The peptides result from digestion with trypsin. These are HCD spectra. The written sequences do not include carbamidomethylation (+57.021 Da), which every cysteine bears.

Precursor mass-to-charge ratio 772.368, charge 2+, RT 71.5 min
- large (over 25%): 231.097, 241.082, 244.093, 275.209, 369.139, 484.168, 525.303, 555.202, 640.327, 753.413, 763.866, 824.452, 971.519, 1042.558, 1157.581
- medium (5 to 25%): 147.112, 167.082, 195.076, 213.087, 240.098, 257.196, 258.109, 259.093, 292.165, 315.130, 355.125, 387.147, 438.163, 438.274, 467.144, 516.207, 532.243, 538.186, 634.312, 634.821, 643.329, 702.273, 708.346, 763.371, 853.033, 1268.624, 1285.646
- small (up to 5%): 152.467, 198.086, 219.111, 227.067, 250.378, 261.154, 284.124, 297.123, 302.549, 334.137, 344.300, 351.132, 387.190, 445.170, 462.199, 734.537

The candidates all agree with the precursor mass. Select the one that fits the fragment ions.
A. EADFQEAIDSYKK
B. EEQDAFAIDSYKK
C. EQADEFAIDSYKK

B. Per candidate, the matched b and y ions number 7 for A, 14 for B and 9 for C.

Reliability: 99%
Assignments: 147.112: y1, 219.111: int. AF, 231.097: a2, 240.098: int. EQ-H2O, 241.082: b2-H2O, 244.093: int. QD, 257.196: y2-H2O, 258.109: int. EQ, 259.093: b2, 275.209: y2, 292.165: int. YK, 315.130: int. QDA, 334.137: int. DAF, 369.139: b3-H2O, 387.147: b3, 387.190: int. AIDS, 438.274: y3, 462.199: int. QDAF, 484.168: b4-H2O, 525.303: y4, 555.202: b5-H2O, 634.312: y11-H2O++, 634.821: y11-NH3++, 640.327: y5, 643.329: y11++, 702.273: b6-H2O, 753.413: y6, 763.371: parent-H2O++, 763.866: parent-NH3++, 824.452: y7, 971.519: y8, 1042.558: y9, 1157.581: y10, 1268.624: y11-NH3, 1285.646: y11